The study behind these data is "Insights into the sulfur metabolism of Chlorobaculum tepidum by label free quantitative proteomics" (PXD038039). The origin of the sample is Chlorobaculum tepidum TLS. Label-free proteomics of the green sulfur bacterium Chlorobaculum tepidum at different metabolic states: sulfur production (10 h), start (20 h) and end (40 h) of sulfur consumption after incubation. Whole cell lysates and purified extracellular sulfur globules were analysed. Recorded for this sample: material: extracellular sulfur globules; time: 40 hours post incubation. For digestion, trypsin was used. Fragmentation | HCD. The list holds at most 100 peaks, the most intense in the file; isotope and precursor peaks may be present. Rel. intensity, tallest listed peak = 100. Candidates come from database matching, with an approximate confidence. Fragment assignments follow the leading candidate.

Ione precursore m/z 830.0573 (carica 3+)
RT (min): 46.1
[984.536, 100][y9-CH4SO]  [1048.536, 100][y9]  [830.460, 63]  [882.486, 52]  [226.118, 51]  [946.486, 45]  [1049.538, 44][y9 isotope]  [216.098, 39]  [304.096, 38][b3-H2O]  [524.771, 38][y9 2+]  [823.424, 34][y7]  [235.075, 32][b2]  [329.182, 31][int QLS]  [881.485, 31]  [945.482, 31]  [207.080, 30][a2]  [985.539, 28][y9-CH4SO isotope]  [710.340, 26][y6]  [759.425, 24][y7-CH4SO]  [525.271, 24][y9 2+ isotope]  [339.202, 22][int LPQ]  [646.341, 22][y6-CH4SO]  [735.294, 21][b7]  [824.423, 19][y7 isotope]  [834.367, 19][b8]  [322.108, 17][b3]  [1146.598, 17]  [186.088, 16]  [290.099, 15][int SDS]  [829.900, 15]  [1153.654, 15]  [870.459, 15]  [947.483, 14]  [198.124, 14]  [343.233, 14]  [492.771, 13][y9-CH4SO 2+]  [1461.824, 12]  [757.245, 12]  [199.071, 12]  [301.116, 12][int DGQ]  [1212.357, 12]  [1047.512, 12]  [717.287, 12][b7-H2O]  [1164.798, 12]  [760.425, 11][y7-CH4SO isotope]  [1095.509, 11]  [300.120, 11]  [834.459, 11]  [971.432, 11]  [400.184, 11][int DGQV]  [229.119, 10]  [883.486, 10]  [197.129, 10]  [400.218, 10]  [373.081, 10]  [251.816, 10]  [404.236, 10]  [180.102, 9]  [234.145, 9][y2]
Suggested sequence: M(+31.99)ASIDGQVFGSDSLPQLSEM(+15.99)LSK
Certainty: 40%